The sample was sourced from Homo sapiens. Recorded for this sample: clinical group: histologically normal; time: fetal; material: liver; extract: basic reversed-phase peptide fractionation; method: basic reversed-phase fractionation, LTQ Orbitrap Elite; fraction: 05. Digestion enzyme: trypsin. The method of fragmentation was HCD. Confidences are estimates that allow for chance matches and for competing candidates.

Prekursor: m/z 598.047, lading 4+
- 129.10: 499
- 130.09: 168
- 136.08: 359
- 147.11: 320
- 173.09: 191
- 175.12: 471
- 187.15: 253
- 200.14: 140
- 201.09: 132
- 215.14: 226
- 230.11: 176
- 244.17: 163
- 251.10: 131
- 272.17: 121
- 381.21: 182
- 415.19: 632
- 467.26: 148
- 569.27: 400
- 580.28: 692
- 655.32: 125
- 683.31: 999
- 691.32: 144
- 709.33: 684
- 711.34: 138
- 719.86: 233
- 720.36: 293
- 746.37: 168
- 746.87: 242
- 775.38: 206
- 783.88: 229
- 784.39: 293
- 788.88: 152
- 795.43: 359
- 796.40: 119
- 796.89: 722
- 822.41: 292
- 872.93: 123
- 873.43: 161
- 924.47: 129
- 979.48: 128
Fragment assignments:
ion	m/z
immonium Y	136.08
y1	175.12
IT-CO internal	187.15
IT internal	215.14
TQ internal	230.11
b3	415.19
b5	569.27
y4	580.28
a6	655.32
b6	683.31
y5-H2O	691.32
y5	709.33
b12-NH3^2+	711.34
b12^2+	719.86
b12^2+ isotope	720.36
y11^2+	746.37
y11^2+ isotope	746.87
b13-NH3^2+	775.38
b13^2+	783.88
b13^2+ isotope	784.39
b7	796.40
y12^2+	796.89
y6	822.41
Candidate peptides:
1) REEPGNITQRQEQIENQYR at M+1, high, 90%
Modified residues: none
Theoretical neutral mass: 2387.1578 Da
Explained intensity: 71%
Cleavages seen: 10 of 18
Protein: Spectrin alpha chain, erythrocytic 1 (SPTA1, P02549)
Position in protein: 1047-1065
Organism: Homo sapiens
Stretches of unproven order: R1-E3, P4-G5, Q9-E12, N16-Y18